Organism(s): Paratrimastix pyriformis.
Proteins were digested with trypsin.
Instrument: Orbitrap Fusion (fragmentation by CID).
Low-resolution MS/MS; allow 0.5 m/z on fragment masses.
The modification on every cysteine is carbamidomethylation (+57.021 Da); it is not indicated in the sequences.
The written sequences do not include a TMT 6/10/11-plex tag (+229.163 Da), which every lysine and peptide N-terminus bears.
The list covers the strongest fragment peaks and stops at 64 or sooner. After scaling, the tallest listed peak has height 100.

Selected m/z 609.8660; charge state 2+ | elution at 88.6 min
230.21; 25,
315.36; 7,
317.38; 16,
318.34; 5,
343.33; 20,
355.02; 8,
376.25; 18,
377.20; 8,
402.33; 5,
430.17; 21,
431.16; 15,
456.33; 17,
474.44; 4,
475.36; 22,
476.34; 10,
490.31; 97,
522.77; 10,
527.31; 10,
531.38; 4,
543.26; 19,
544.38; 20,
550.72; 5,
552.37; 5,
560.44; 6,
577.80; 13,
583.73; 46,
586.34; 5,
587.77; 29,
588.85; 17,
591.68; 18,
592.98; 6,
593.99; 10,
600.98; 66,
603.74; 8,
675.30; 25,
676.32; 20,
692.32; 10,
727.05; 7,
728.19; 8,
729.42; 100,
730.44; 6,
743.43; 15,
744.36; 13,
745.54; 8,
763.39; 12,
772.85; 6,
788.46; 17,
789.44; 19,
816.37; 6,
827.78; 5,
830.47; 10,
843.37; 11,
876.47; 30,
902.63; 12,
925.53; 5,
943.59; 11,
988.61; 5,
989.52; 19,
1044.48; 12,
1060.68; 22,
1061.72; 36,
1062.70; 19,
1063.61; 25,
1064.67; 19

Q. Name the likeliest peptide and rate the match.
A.
1. LLASDTLTR	0.99

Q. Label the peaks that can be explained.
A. 490.31 (y4), 692.32 (y6), 763.39 (y7), 876.47 (y8), 343.33 (b1), 456.33 (b2), 527.31 (b3), 729.42 (b5), 830.47 (b6), 943.59 (b7), 1044.48 (b8), 675.30 (y6-NH3), 925.53 (b7-H2O), 315.36 (a1), 586.34 (a4), 600.98 (prec-H2O^2), 730.44 (b5 isotope)

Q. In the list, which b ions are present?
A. b1, b2, b3, b5, b6, b7 and b8.